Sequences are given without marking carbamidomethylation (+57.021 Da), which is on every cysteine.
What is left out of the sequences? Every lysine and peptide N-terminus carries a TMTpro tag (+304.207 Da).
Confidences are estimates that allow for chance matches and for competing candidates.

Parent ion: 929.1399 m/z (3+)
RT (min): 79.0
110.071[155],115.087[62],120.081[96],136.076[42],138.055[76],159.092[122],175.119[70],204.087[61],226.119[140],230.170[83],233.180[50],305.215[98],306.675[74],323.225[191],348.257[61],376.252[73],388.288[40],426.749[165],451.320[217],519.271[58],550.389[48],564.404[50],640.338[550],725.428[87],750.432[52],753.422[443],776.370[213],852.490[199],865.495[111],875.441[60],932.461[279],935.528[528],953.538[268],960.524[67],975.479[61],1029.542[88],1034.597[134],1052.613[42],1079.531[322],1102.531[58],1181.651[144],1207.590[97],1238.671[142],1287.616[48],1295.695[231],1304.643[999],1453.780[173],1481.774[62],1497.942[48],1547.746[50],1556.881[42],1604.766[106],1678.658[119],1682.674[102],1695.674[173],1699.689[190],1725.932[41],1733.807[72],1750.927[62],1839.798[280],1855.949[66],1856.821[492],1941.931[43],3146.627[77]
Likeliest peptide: TN[Ammonia-loss]HLVTVEGGWPQFGVGAEICAR
Probability: 70%
Alternatives: none in contention
Precursor neutral mass: 2784.398 Da
Fragment assignments: Imm-H 110.071; Imm-F 120.081; Imm-W 159.092; y1 175.119; internal PQ 226.119; whole tag 305.215; b5^2 426.749; y4 519.271; b3 640.338; a4 725.428; b4 753.422; y7 776.370; b5 852.490; y8 875.441; y9 932.461; b6-H2O 935.528; b6 953.538; b7-H2O 1034.597; b7 1052.613; y10 1079.531; b8 1181.651; y11 1207.590; b9 1238.671; y12-NH3 1287.616; b10 1295.695; y12 1304.643; a11 1453.780; b11 1481.774; y14 1547.746; y15 1604.766; y16 1733.807

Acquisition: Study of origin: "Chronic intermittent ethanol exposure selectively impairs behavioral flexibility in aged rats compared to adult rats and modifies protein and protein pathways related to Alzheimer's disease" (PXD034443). Organism(s): Rattus norvegicus. Sample details: material: hippocampus; time: aged (70 weeks old at start); tmt mix: ethanol gavage and water gavage rats; fraction: 7. Proteolysis was carried out with trypsin. The spectra were recorded on Q Exactive HF.